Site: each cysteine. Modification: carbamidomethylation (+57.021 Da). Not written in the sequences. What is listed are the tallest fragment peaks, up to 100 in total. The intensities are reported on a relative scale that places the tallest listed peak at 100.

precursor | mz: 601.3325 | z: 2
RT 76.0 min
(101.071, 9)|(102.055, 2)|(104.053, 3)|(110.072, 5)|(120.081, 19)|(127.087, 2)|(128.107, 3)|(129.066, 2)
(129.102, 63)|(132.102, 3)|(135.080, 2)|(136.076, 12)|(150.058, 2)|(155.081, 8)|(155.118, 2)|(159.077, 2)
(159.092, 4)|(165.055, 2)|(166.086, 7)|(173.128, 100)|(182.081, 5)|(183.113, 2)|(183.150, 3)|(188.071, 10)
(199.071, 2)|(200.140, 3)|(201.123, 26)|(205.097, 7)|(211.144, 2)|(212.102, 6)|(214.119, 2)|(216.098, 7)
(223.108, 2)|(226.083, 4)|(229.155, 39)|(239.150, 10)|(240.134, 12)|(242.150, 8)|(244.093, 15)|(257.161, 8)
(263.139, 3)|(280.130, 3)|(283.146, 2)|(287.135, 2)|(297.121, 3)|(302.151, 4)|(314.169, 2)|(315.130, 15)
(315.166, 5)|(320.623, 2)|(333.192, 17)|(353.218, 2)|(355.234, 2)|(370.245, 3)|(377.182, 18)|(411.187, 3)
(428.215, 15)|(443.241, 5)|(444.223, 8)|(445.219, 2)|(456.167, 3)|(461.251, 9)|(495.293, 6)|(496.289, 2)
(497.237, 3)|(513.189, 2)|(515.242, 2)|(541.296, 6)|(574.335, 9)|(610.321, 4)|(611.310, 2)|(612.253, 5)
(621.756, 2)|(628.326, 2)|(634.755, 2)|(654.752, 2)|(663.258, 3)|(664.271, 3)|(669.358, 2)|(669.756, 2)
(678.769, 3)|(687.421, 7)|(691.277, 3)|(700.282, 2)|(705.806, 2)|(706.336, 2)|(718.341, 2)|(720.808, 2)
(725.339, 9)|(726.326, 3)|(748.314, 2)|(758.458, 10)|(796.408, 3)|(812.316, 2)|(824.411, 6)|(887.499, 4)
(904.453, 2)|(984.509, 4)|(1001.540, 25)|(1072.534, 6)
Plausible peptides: {"TVNEALIQKW": "confident"}
Elemental formula: C55H88N14O16 | Calculated mass: 1200.6503 Da | Precursor error: +0.1 ppm | Bonds covered: 8 of 9 | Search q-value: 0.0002 | Protein match: Probable E3 ubiquitin-protein ligase HERC4 (HERC4, Q5GLZ8) | Taxon: Homo sapiens | Measured neutral mass: 1200.650 Da | Residues whose order the peaks leave open: T1-V2
Peak identities: 173.128 a2, 201.123 b2, 1001.540 y8, 333.192 y2, 315.130 NEA internal, 428.215 NEAL internal, 758.458 y6, 574.335 y4, 461.251 y3, 101.071 imm. Q, 444.223 y3-17, 687.421 y5, 205.097 y1, 315.166 b3, 443.241 y3-18, 610.321 b6-18, 159.092 imm. W, 984.509 y8-17, 887.499 y7, 370.245 IQK internal, 297.121 NEA-18 internal, 497.237 b5-18, 515.242 b5, 102.055 imm. E, 355.234 LIQ internal, 183.113 b2-18, 314.169 EAL internal, 628.326 b6

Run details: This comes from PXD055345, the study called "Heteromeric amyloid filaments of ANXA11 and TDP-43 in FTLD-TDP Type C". This sample is of Homo sapiens origin. Conditions of this sample: material: prefrontal cortex, sarkosyl-insoluble filament extract; clinical group: FTLD-TDP type C; extract: sarkosyl-insoluble, chymotrypsin digest; fraction: 3. The protein sample was treated with chymotrypsin for digestion. Run on Q Exactive Plus, fragmented with HCD.